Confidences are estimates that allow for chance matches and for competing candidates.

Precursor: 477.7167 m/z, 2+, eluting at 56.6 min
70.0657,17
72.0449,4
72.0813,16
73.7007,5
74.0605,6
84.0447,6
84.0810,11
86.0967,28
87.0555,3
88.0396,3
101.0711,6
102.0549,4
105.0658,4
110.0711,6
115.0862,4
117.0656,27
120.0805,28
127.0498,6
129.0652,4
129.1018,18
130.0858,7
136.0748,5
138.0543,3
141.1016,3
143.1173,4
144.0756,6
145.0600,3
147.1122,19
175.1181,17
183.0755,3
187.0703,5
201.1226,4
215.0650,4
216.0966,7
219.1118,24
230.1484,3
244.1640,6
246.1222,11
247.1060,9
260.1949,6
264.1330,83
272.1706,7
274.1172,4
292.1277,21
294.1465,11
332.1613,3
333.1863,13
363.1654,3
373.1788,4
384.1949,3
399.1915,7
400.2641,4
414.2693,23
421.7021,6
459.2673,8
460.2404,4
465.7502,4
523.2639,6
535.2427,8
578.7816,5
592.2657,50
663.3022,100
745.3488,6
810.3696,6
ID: [+57.0215]-SFAGSDSAR
Probability: 85%
Backbone bonds with an ion: 6 of 8; Neutral mass: 953.419 Da; Order not fixed by the main ion series: S5-D6, S7-A8
Peak identities:
immonium D	88.0396
int. AG-CO	101.0711
a1	117.0656
immonium F	120.0805
int. AG	129.0652
b1	145.0600
y1	175.1181
y4-NH3^2+	216.0966
int. FA	219.1118
a2	264.1330
b2-H2O	274.1172
b2	292.1277
y3	333.1863
b3	363.1654
y5	535.2427
y6	592.2657
y7	663.3022
y8	810.3696

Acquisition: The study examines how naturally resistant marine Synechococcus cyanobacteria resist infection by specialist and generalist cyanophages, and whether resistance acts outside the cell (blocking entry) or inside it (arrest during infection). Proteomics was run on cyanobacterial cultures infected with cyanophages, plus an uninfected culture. Proteolysis was carried out with trypsin. Note that the data were acquired on Q Exactive with HCD fragmentation.